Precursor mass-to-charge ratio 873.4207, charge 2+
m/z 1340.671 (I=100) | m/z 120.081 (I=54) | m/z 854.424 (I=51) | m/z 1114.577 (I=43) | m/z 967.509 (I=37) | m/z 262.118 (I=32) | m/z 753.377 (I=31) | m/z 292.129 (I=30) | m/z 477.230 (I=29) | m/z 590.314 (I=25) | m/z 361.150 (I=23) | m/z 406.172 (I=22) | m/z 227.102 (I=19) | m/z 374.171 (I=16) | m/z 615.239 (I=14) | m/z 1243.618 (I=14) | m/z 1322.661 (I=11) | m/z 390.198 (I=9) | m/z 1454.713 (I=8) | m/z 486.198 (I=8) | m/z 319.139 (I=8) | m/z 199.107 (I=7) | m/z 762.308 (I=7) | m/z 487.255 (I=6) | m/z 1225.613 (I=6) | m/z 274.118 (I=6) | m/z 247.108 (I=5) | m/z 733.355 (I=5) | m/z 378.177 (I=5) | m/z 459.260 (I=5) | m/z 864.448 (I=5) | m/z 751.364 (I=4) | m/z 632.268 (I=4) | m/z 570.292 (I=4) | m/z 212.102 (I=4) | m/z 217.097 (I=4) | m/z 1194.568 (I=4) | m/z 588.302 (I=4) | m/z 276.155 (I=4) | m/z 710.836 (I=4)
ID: SGFNPEFLTYLSNEK, fair, 80%; else SGFNPEFLTYISNEK, speculative, 15%
Precursor neutral mass: 1744.827 Da
Peak assignments for the first candidate:
m/z 1340.671 (I=100) y11 | m/z 120.081 (I=54) imm(F) | m/z 854.424 (I=51) y7 | m/z 1114.577 (I=43) y9 | m/z 967.509 (I=37) y8 | m/z 262.118 (I=32) internal-FN | m/z 753.377 (I=31) y6 | m/z 292.129 (I=30) b3 | m/z 477.230 (I=29) y4 | m/z 590.314 (I=25) y5 | m/z 361.150 (I=23) ? | m/z 406.172 (I=22) b4 | m/z 227.102 (I=19) internal-PE | m/z 374.171 (I=16) internal-PEF | m/z 615.239 (I=14) b6-NH3 | m/z 1243.618 (I=14) y10 | m/z 1322.661 (I=11) y11-H2O | m/z 390.198 (I=9) y3 | m/z 1454.713 (I=8) y12 | m/z 486.198 (I=8) b5-NH3 | m/z 319.139 (I=8) internal-GFN | m/z 199.107 (I=7) internal-PE-CO | m/z 762.308 (I=7) b7-NH3 | m/z 487.255 (I=6) internal-PEFL | m/z 1225.613 (I=6) y10-H2O | m/z 274.118 (I=6) b3-H2O | m/z 247.108 (I=5) ? | m/z 733.355 (I=5) ? | m/z 378.177 (I=5) a4 | m/z 459.260 (I=5) ? | m/z 864.448 (I=5) ? | m/z 751.364 (I=4) internal-PEFLTY | m/z 632.268 (I=4) b6 | m/z 570.292 (I=4) ? | m/z 212.102 (I=4) internal-NP | m/z 217.097 (I=4) ? | m/z 1194.568 (I=4) ? | m/z 588.302 (I=4) internal-PEFLT | m/z 276.155 (I=4) y2 | m/z 710.836 (I=4) ?

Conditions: Sample from Staphylococcus aureus. The study asks how host-mediated stress (acidic pH, neutrophils, murine abscesses) and antibiotic treatment promote antibiotic-tolerant persisters in Staphylococcus aureus. Proteomics of insoluble protein fractions was used to link protein aggregation with dormancy and regrowth. Experimental condition: extract: insoluble protein fraction, trypsin digest. Enzyme: trypsin. The mass spectrometer used for acquisition was Q Exactive.